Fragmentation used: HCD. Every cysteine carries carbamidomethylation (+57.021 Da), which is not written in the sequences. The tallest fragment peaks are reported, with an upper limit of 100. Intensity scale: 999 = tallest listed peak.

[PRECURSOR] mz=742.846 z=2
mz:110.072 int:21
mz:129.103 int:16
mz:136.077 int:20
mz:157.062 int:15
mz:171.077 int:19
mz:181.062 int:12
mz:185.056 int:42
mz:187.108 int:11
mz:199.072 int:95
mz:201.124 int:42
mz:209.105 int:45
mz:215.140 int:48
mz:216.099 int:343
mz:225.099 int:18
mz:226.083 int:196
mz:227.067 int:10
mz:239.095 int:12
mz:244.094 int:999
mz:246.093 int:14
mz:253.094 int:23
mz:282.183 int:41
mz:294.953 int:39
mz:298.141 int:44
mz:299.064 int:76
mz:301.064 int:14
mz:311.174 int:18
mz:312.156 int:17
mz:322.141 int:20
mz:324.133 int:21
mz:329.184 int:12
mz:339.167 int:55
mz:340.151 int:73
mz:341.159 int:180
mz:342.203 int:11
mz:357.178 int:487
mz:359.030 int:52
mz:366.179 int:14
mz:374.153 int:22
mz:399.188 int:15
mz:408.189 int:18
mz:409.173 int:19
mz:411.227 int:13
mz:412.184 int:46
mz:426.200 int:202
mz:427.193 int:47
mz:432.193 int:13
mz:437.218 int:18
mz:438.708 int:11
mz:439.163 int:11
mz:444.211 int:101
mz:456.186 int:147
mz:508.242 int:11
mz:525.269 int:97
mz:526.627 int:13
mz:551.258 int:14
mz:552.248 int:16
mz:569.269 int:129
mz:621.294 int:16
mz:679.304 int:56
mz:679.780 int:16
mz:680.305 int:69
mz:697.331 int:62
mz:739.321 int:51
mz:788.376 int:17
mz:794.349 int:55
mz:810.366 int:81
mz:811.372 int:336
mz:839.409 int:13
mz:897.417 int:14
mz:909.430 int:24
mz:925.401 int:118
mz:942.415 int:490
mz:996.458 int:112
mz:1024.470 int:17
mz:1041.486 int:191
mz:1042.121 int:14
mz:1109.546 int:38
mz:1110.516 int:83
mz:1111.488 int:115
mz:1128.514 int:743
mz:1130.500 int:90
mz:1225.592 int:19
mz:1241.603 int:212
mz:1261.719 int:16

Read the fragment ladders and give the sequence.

Precursor neutral mass is 1483.677 Da (m/z 742.846, charge state 2+).

Reading the y ions from the C-terminus, with water plus a proton (19.018) as the start:
y? 341.159: +322.141 = unidentified residues
y? 456.186: +115.027 = D
y? 569.269: +113.083 = L/I
y? 697.331: +128.062 = Q
y? 811.372: +114.041 = N
y? 942.415: +131.043 = M
y? 1041.486: +99.071 = V
y? 1128.514: +87.028 = S
y? 1241.603: +113.089 = L/I
What remains between the final y ion and the whole peptide (MH+)? 243.08 = a gap (could be D + Q, or E + N, or G + W, in either order)

We read the b series from the N-terminus, starting from a proton (1.007):
b2 244.094: +243.087 = a gap (could be D + Q, or E + N, or G + W, in either order)
b3 357.178: +113.084 = L/I
b4 444.211: +87.033 = S

Putting the steps together: [243.087]LSVMNQLD[322.141]. This is not a full sequence. I and L are not distinguished.

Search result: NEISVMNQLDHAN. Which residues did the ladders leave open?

243.087 Da is NE, whose residues add up to 243.086.
322.141 Da is HAN, whose residues add up to 322.139.
Total: 1483.673 Da calculated, 1483.677 Da from the precursor.

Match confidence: firm
Assignments: [(244.094, "b2+"), (1128.514, "y10+"), (942.415, "y8+"), (357.178, "b3+"), (216.099, "a2+"), (811.372, "y7+"), (1241.603, "y11+"), (426.200, "b4-H2O+"), (226.083, "b2-H2O+"), (1041.486, "y9+"), (341.159, "y3+"), (456.186, "y4+"), (569.269, "y5+"), (1111.488, "y10-NH3+"), (444.211, "b4+"), (525.269, "b5-H2O+"), (340.151, "b3-NH3+"), (680.305, "y6-NH3+"), (697.331, "y6+"), (794.349, "y7-NH3+"), (339.167, "b3-H2O+"), (209.105, "internal HA"), (201.124, "internal IS"), (253.094, "internal DH"), (374.153, "internal MNQ"), (110.072, "imm H"), (324.133, "y3-NH3+"), (225.099, "internal DH-CO"), (437.218, "internal LDHA"), (552.248, "y5-NH3+"), (366.179, "internal LDH"), (246.093, "internal MN"), (551.258, "y5-H2O+"), (432.193, "internal SVMN"), (329.184, "a3+"), (187.108, "internal SV"), (439.163, "y4-NH3+"), (227.067, "b2-NH3+")]